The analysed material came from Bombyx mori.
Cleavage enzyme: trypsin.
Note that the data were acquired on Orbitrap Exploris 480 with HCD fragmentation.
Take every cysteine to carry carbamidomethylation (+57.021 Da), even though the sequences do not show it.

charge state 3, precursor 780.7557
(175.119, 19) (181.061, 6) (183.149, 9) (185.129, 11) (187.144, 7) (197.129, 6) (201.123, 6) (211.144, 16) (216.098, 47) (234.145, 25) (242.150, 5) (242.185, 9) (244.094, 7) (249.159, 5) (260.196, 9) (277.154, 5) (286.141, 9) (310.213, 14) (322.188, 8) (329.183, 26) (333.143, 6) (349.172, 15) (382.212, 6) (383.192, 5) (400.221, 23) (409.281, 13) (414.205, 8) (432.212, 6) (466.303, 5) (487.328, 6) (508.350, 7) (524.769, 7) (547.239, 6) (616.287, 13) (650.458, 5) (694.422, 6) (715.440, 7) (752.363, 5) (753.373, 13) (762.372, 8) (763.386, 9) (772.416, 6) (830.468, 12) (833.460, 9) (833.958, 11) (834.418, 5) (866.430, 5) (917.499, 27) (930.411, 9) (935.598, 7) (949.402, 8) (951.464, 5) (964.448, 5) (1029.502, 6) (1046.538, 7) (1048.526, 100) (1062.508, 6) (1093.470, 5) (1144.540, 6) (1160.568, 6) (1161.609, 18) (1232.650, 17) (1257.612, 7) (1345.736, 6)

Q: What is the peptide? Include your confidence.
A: {"IKPLVVVADMNNESDVENIIK": "99%"}

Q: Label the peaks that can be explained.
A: y2 = 260.196, y3 2+ = 187.144, y4 = 487.328, y6 = 715.440, y7 = 830.468, y8 = 917.499, y9 = 1046.538, y10 = 1160.568, b2 = 242.185, b6 = 650.458, b9 = 935.598, y9-NH3 = 1029.502, y11-NH3 = 1257.612
Probably mixed in: SQIALPAQGMIEFR (2+), giving y1 = 175.119, b2 = 216.098, y2 = 322.188, b3 = 329.183, b4 = 400.221, y9 = 1048.526, y10 = 1161.609, y11 = 1232.650, y12 = 1345.736